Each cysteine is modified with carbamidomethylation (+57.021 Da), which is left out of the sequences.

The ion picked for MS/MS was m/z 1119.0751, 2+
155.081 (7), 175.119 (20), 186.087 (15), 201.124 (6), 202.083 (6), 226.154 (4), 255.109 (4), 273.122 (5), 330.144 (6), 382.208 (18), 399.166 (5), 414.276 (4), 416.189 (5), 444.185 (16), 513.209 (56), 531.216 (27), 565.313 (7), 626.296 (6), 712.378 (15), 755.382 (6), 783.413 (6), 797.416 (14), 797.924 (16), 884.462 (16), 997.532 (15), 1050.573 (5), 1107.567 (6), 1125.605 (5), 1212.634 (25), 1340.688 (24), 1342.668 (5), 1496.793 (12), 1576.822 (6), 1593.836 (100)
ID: [-17.0265]-QFANSLPGVQSQLTAFNLYR 0.99
Precursor error: +3.6 ppm | Share of listed intensity explained: 91% | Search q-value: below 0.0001 | Order not fixed by the main ion series: Q1-A3, G8-V9, N17-Y19
Fragment assignments:
ion	m/z
internal-PG	155.081
y1	175.119
internal-AN	186.087
internal-SL	201.124
internal-NS	202.083
b3	330.144
internal-PGVQ	382.208
a4	416.189
b4	444.185
b5-H2O	513.209
b5	531.216
y4	565.313
b6-H2O	626.296
y5	712.378
y6	783.413
y14²⁺	797.416
y14²⁺ isotope	797.924
y7	884.462
y8	997.532
y9	1125.605
y10	1212.634
y11	1340.688
y13	1496.793
y14-NH3	1576.822
y14	1593.836

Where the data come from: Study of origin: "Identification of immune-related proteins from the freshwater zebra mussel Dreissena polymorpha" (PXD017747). The sample was prepared from Dreissena polymorpha. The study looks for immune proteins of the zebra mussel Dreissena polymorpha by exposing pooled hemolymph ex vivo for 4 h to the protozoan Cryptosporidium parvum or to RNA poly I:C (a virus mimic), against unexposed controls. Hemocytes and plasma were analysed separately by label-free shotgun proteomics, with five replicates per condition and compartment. The peptides come from proteins digested with trypsin. Mass spectrometer used: Q Exactive HF.